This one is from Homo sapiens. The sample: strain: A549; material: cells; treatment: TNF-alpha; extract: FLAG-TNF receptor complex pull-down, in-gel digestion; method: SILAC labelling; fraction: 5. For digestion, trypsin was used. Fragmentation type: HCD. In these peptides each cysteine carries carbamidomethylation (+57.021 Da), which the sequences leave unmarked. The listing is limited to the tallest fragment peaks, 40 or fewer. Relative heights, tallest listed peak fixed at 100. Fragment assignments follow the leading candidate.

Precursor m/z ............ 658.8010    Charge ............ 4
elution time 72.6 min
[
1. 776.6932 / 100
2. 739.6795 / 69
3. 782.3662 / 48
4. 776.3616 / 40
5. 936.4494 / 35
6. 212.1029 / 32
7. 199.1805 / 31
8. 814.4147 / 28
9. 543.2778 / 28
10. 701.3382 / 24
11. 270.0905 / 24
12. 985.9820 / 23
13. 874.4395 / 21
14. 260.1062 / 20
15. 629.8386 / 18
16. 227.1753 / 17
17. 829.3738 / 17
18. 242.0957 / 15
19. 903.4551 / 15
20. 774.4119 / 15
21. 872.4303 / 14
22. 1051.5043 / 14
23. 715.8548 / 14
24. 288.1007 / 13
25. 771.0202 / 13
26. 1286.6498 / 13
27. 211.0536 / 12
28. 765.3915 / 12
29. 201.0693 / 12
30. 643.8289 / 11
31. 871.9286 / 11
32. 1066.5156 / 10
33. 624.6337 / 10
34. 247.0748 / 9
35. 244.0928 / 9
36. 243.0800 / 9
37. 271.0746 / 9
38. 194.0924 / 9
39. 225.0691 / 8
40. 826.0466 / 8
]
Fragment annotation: internal QD (244.09), internal DM (247.07), a2 (260.11), b2-18 (270.09), b2-17 (271.07), b2 (288.10), y12^3+ (543.28), y14^3+ (624.63), y16^3+ (701.34), y17^3+ (739.68), y6 (774.41), y18^3+ (782.37), y12^2+ (814.41), y19^3+ (826.05), y13^2+ (871.93), y13^2+ M+1 (872.43), y7 (903.46), y14^2+ (936.45), y15^2+ (985.98), y16^2+ (1051.50), y8 (1066.52)
Sequences that fit:
1) [+42.0106]-NMQDMVEDYRNKYEDEINKR (confidence 0.99)
Formula: C109H170N32O40S2
Calculated monoisotopic mass: 2631.1694 Da
Matched intensity: 52%
Backbone bonds with an ion: 11 of 19
Protein: Keratin, type II cytoskeletal 1 (KRT1, P04264)
Protein positions: 258-277
Measured neutral mass: 2631.175 Da
Residues the ladder does not order: Y9-K12, D15-R20